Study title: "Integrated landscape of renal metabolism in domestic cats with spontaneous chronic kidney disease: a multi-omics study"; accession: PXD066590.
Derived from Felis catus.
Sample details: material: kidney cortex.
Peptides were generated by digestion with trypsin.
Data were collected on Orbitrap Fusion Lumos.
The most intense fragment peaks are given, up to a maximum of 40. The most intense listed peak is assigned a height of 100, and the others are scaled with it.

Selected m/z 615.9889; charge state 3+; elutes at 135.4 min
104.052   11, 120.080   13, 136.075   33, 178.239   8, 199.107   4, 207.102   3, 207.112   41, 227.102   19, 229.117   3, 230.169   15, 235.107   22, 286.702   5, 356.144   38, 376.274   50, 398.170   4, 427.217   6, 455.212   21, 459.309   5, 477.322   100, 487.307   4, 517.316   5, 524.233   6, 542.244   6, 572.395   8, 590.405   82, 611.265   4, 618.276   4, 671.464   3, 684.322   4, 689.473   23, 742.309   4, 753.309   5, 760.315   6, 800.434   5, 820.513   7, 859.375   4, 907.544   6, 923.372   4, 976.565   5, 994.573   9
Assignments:
m/z 376.274: y1 +K[+229.1629]
m/z 477.322: y2 +T
m/z 590.405: y3 +L
m/z 689.473: y4 +V
m/z 820.513: y5 +M
m/z 907.544: y6 +S
m/z 994.573: y7 +S
m/z 235.107: b2 +SF
m/z 398.170: b3 +Y
m/z 753.309: b6 +PEE
m/z 459.309: y2-H2O
m/z 572.395: y3-H2O
m/z 286.702: y3-H2O++
m/z 671.464: y4-H2O
m/z 976.565: y7-H2O
m/z 207.112: a2
m/z 199.107: internal PE-CO
m/z 227.102: internal PE
m/z 229.117: internal EV
m/z 356.144: internal PEE
m/z 455.212: internal PEEV
m/z 542.244: internal PEEVS
m/z 104.052: Imm-M
m/z 120.080: Imm-F
m/z 136.075: Imm-Y
m/z 230.169: cleaved tag
Best hit: SFYPEEVSSMVLTK[+229.1629]
P(correct): 0.99
Close rivals: none
Modifications: a TMT 6/10/11-plex tag on K14
Chemical formula: C81[13C]4H133N16[15N]O26S
Monoisotopic mass: 1844.9433 Da
Precursor mass error: +0.9 ppm
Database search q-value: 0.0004
Protein match: Heat shock protein family A (Hsp70) member 8 (HSPA8, A0ABI7YYV4)
Location: 122-135